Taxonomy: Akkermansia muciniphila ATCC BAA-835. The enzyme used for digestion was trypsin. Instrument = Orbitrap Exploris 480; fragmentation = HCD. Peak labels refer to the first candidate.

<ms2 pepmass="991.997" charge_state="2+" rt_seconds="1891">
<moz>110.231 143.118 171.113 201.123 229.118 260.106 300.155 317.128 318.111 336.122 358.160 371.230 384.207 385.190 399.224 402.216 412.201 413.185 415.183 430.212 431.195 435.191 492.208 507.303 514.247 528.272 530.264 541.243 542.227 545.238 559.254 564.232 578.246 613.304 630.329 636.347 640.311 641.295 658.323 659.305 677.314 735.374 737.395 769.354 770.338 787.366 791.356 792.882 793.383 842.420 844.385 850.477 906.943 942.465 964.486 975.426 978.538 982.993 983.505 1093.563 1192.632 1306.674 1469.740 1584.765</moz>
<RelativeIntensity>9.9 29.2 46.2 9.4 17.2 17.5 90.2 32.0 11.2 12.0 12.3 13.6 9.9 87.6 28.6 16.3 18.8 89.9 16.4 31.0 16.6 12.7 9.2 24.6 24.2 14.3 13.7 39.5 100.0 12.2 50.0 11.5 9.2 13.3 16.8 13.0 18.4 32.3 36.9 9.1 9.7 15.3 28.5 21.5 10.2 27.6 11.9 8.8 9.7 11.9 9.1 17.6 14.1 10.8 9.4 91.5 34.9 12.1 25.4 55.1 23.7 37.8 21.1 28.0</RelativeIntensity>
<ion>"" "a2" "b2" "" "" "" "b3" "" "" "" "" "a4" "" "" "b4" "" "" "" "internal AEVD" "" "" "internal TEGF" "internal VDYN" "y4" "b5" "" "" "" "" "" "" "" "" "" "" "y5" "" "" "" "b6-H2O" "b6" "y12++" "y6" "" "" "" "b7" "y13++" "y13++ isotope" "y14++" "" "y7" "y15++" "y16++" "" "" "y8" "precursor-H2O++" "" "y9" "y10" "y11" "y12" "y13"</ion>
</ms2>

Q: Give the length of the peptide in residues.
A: Residue count: 17.

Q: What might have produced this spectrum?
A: VAEVDYNVDQLTEGFRK
Reliability: high, 99%

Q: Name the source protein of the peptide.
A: Glutamine-dependent NAD(+) synthetase (nadE, B2UPI0), residues 16 to 32.

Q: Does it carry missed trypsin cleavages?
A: 1 (after R16).

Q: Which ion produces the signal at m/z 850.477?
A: The ion at m/z 850.477 is y7, corresponding to the last 7 residues (LTEGFRK), charge 1+.

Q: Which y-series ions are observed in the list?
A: y4, y5, y6, y7, y8, y9, y10, y11, y12, y13, y14, y15 and y16.